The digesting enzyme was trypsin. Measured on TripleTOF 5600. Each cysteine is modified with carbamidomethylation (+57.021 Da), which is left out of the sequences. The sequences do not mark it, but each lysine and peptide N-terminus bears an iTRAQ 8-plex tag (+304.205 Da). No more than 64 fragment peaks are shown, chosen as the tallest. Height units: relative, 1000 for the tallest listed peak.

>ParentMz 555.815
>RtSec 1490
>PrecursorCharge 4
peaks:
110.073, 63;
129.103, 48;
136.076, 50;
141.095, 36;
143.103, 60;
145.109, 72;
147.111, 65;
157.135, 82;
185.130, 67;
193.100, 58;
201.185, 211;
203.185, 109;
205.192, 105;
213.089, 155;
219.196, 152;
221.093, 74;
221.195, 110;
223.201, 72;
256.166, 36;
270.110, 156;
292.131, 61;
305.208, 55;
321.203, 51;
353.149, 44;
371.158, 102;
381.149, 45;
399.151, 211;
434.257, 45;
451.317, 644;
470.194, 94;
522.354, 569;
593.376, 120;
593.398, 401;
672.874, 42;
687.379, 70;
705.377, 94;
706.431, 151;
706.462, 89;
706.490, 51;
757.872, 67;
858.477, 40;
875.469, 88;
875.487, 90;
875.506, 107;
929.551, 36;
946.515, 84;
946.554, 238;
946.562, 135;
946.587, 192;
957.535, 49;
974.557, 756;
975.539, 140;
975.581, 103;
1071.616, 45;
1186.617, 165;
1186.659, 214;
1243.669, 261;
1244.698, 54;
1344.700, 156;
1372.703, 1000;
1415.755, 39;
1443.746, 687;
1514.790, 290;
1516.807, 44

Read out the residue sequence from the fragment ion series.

The precursor at m/z 555.815, charge 4+, has a neutral mass of 2219.231 Da.

From a start of water plus a proton (19.018), the y ions read from the C-terminal end:
y1 451.317: +432.299 = K(+304.21)
y2 522.354: +71.037 = A
y3 593.398: +71.044 = A
y4 706.490: +113.092 = L/I
From the final y ion to the whole peptide (MH+): 1513.75 = an unresolved gap

b series, read from the N-terminus, starting from a proton (1.007):
b1 434.257: +433.250 = E with the terminal +304.21
b3 705.377: +271.120 = a gap, perhaps D + R
b5 875.487: +170.110 = a gap, perhaps A + V, or G + L/I
b6 974.557: +99.070 = V
b7 1071.616: +97.059 = P
b9 1243.669: +172.053 = a gap, perhaps D + G
b10 1372.703: +129.034 = E
b11 1443.746: +71.043 = A
b12 1514.790: +71.044 = A

Together the steps give E(271.120 Da)(170.110 Da)VP(172.053 Da)EAALAAK, with each open stretch written as its mass. I and L are not distinguished.

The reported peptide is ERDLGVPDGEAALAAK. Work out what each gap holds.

Gap 271.120 -> RD (271.128)
Gap 170.110 -> LG (170.106)
Gap 172.053 -> DG (172.048)
Its calculated mass is 2219.237 Da, and the precursor gives 2219.231.

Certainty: 99%
Ion assignments: internal AL-CO = 157.14, internal AL = 185.13, internal PD = 213.09, internal AAL = 256.17, internal PDG = 270.11, internal PDGE = 399.15, b1 = 434.26, y1 = 451.32, y2 = 522.35, y3 = 593.40, b3-H2O = 687.38, b3 = 705.38, y4 = 706.49, b5-NH3 = 858.48, b5 = 875.49, a6 = 946.56, b6-NH3 = 957.54, b6 = 974.56, b7 = 1071.62, b8 = 1186.62, b9 = 1243.67, b10 = 1372.70, a11 = 1415.76, b11 = 1443.75, b12 = 1514.79